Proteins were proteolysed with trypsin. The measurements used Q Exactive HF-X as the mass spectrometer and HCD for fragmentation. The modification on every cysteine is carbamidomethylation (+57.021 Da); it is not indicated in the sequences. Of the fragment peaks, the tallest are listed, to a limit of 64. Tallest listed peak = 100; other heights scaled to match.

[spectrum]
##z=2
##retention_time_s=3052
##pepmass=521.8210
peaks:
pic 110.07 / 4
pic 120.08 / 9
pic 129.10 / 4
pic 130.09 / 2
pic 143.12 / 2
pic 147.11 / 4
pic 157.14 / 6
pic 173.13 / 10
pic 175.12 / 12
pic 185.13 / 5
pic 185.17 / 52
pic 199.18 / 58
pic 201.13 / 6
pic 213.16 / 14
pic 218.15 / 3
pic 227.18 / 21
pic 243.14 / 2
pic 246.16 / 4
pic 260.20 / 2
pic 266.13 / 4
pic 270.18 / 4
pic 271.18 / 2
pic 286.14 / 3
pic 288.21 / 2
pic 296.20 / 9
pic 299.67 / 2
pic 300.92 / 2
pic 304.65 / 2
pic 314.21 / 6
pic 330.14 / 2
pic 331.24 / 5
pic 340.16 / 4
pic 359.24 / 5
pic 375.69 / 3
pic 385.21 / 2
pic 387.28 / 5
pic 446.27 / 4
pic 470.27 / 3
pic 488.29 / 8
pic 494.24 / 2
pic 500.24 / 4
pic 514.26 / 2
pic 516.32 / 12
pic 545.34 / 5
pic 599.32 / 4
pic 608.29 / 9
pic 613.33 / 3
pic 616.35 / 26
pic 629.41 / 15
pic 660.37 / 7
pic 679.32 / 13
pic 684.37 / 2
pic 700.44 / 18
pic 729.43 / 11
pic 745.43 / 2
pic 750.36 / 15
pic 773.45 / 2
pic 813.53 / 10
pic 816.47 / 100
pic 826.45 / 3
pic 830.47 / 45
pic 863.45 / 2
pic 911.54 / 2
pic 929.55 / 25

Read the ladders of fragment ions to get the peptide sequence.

The precursor m/z of 521.8210 at charge 2+ translates to a neutral mass of 1041.627 Da.

The y series goes from the C-terminus, and its starting value is water plus a proton (19.018):
y1 147.11: +128.09 = K
y2 218.15: +71.04 = A
y3 331.24: +113.09 = L/I
y4 446.27: +115.03 = D
y5 545.34: +99.07 = V
y6 660.37: +115.03 = D
y7 773.45: +113.08 = L/I
y8 830.47: +57.02 = G
y9 929.55: +99.08 = V
MH+ exceeds the last y ion by 113.08, corresponding to L/I

b-ion ladder, read starting at the N-terminus, from a single proton (1.007):
b2 213.16: +212.15 = a gap consistent with L/I + V
b3 270.18: +57.02 = G

The match is IVGLDVDLAK (calculated mass 1041.607 Da). Note that the steps do not separate L from I.

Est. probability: 0.90
Interpreted peaks:
  185.17 a2
  830.47 y8
  929.55 y9
  213.16 b2
  660.37 y6
  201.13 y2-NH3
  314.21 y3-NH3
  331.24 y3
  545.34 y5
  147.11 y1
  270.18 b3
  446.27 y4
  129.10 y1-H2O
  286.14 internal GLD
  218.15 y2
  130.09 y1-NH3
  385.21 internal VGLD
  773.45 y7
  330.14 internal DVD
Probable co-eluting peptide: HQVENAALALEVLR (3+), giving y1 175.12, b2 266.13, y2 288.21, y3 387.28, b4 494.24, y4 516.32, b5 608.29, y5 629.41, b6 679.32, y6 700.44, b7 750.36, y7 813.53, b8 863.45